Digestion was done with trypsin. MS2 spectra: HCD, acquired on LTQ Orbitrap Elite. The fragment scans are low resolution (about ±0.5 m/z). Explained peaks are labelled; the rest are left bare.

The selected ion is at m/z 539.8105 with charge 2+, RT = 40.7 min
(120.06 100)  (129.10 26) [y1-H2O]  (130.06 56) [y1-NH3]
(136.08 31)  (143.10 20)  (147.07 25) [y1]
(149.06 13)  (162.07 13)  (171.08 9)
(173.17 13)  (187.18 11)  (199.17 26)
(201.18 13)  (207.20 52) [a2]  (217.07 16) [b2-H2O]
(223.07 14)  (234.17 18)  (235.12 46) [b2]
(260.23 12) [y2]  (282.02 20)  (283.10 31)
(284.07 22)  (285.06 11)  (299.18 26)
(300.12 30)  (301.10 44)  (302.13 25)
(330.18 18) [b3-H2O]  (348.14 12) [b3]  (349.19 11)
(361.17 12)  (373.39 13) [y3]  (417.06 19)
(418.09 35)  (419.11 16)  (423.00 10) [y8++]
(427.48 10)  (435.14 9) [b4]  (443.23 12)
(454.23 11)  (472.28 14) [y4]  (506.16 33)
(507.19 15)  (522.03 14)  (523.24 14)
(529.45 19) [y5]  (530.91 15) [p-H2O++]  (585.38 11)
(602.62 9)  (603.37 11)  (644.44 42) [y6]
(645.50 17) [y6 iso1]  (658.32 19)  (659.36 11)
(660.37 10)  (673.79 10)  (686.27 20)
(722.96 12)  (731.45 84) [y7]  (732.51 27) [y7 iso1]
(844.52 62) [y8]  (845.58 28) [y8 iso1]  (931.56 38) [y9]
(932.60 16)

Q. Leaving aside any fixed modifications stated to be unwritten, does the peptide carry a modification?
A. None to report.

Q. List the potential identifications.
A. FSLSDGVLIK (firm)